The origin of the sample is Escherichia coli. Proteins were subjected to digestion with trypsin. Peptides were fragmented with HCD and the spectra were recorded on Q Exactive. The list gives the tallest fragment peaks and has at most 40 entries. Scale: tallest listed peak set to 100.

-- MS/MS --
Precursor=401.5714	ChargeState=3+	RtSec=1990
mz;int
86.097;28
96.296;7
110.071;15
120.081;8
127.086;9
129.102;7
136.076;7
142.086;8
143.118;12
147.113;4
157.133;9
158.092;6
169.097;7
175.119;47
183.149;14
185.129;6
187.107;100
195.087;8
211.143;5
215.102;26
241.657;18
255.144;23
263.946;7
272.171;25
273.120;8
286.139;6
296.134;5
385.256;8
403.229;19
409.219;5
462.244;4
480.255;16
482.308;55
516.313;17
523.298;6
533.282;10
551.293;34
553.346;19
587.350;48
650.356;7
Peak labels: y(1) +R 175.119, y(2) +P 272.171, y(3) +L 385.256, y(4) +P 482.308, y(4)^2+ 241.657, y(5) +A 553.346, b(2) +HG 195.087, b(3) +T 296.134, b(4) +L 409.219, b(5) +A 480.255, b(6) +A 551.293, b(7) +V 650.356, y(1)-17 158.092, y(2)-17 255.144, b(5)-18 462.244, b(6)-18 533.282, a(6) 523.298, int(LA-28) 157.133, int(AP) 169.097, int(PL-28) 183.149, int(LA) 185.129, int(PL) 211.143, immonium L/I 86.097, immonium H 110.071
Leading candidate: HGTLAAVAPLPR 0.99
Monoisotopic mass: 1201.6931 Da
Precursor error: -0.6 ppm
Share of listed intensity explained: 56%
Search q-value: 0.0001
From protein: Probable anaerobic dimethyl sulfoxide reductase chain YnfG (ynfG, P0AAJ1)
Residues: 162-173
Taxon: Escherichia coli
Residues the ladder does not order: H1-G2